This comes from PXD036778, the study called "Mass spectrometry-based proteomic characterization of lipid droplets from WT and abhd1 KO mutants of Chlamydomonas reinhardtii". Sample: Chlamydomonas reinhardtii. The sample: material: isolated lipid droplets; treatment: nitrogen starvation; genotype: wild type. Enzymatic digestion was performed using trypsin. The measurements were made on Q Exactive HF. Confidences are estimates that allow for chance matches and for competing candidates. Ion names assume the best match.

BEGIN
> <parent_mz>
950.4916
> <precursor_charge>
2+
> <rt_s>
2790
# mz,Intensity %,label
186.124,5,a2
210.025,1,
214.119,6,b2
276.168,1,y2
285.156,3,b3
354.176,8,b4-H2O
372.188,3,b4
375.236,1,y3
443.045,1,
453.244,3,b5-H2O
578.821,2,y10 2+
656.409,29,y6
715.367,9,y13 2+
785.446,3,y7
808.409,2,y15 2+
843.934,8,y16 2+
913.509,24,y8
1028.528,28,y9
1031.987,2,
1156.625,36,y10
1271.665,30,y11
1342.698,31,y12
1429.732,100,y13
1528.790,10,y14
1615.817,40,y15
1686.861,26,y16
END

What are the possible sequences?
NVASVSADKDQEPALVTR (0.99)

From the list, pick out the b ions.
b2, b3 and b4.

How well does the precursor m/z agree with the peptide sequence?
theoretical_mz=950.4922; error=-0.6 ppm.

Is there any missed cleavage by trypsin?
Total missed: 1 (after K9).

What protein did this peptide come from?
Glycerol-3-phosphate acyltransferase (CHLRE_06g273250v5, H9CTH0), residues 30 to 47.